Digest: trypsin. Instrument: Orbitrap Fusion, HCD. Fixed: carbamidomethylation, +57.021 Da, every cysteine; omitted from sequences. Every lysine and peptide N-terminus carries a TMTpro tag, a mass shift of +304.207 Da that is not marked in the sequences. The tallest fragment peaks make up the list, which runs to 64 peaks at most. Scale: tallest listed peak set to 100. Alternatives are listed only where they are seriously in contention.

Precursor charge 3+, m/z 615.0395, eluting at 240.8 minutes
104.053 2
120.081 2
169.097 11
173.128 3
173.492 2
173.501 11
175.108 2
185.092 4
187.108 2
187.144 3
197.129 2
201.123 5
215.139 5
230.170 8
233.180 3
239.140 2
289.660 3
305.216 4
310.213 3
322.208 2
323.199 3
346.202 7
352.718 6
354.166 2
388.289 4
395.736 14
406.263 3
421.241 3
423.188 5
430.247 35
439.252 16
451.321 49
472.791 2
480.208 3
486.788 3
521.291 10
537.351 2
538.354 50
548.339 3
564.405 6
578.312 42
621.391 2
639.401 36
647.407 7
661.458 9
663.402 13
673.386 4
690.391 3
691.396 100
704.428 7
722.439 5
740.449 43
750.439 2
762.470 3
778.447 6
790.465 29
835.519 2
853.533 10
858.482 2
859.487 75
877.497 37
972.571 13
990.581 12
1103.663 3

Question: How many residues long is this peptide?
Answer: A total of 12 residues.

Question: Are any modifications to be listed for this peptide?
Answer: Negative.

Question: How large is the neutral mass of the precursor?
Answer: With 1.00728 as the proton mass, (m/z − 1.00728) × 3 = 1842.097 Da.

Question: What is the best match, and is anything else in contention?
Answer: TDGLVSLLTTSK
Estimated confidence: very strong
Lower-ranked matches: nothing close

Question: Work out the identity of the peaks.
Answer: 451.321 y1, 538.354 y2, 639.401 y3, 740.449 y4, 853.533 y5, 406.263 b1, 521.291 b2, 578.312 b3, 691.396 b4, 790.465 b5, 877.497 b6, 990.581 b7, 1103.663 b8, 621.391 y3-H2O, 722.439 y4-H2O, 835.519 y5-H2O, 673.386 b4-H2O, 859.487 b6-H2O, 972.571 b7-H2O, 663.402 a4, 762.470 a5, 169.097 internal VS-H2O, 173.128 internal SL-CO, 187.108 internal VS, 187.144 internal LT-CO, 197.129 internal LT-H2O, 201.123 internal SL, 215.139 internal LT, 305.216 whole tag

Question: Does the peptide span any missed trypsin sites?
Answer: None present.

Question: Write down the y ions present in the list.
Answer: y1, y2, y3, y4 and y5.

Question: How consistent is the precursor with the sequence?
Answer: m/z calculated: 615.0393. Resulting error: +0.4 ppm.